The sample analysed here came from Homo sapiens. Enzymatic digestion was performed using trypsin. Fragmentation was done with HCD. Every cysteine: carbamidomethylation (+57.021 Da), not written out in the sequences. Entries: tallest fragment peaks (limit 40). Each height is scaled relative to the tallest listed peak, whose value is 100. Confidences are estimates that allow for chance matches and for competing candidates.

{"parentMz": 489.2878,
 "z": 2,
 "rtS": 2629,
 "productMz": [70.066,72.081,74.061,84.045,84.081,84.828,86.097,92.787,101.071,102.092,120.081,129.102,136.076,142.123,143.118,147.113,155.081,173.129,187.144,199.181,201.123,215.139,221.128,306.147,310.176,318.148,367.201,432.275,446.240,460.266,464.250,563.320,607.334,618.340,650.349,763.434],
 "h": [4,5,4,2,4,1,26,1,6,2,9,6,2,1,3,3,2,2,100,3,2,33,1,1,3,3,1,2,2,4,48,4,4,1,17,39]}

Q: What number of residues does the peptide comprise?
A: 9 amino acid residues.

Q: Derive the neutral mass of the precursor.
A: 976.561 Da [(m/z − 1.00728) × 2].

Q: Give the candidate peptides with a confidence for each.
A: TLLSVPGYK
Confidence: 99%

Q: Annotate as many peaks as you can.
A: 147.11: y1; 310.18: y2; 367.20: y3; 464.25: y4; 563.32: y5; 650.35: y6; 763.43: y7; 215.14: b2; 129.10: y1-H2O; 446.24: y4-H2O; 74.06: a1; 187.14: a2; 155.08: internal-PG; 173.13: internal-LS-CO; 201.12: internal-LS; 318.15: internal-PGY; 70.07: imm. P; 72.08: imm. V; 84.08: imm. K-NH3; 86.10: imm. L/I; 136.08: imm. Y